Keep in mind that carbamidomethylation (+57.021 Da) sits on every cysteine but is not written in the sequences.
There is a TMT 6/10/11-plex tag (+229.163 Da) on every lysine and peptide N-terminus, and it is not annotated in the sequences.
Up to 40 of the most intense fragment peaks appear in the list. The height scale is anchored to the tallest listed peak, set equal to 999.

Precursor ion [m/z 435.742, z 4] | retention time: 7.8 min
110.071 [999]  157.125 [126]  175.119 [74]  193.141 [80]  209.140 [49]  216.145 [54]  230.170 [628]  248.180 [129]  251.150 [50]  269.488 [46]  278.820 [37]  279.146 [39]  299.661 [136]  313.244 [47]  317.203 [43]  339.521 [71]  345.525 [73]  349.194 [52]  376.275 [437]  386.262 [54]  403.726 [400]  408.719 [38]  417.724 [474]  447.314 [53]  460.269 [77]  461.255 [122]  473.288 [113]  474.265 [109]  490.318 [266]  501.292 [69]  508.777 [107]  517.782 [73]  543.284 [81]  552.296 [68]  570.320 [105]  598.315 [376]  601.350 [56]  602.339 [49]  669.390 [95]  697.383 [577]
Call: SSGHVHLSSENK
Probability: 99%
Competing matches: none
Modifications: only the fixed ones; Elemental formula: C68[13C]8H124N20[15N]2O24; Share of listed intensity explained: 78%; Bond coverage: 9 of 11; From protein: Complement C5 (C5, P01031); Protein's organism: Homo sapiens; Termini: one end was not made by the enzyme; Residues whose order the peaks leave open: S2-G3, S9-E10
Assignments: {"110.071": "immonium H", "230.170": "whole tag", "697.383": "b5", "417.724": "b6(2+)", "376.275": "y1", "598.315": "b4", "490.318": "y2", "299.661": "b4(2+)", "461.255": "b3", "473.288": "y2-NH3", "474.265": "b7(2+)", "508.777": "b8-H2O(2+)", "570.320": "a4", "669.390": "a5", "517.782": "b8(2+)", "345.525": "b8(3+)", "552.296": "b9-H2O(2+)", "601.350": "y3-H2O", "349.194": "b5(2+)", "251.150": "int(HL)", "602.339": "y3-NH3", "317.203": "b1", "408.719": "b6-H2O(2+)", "278.820": "b6(3+)"}

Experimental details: Sample from Homo sapiens. Conditions of this sample: material: vitreous humor. Cleavage enzyme: trypsin. How were the spectra acquired? On Orbitrap Exploris 480, using HCD.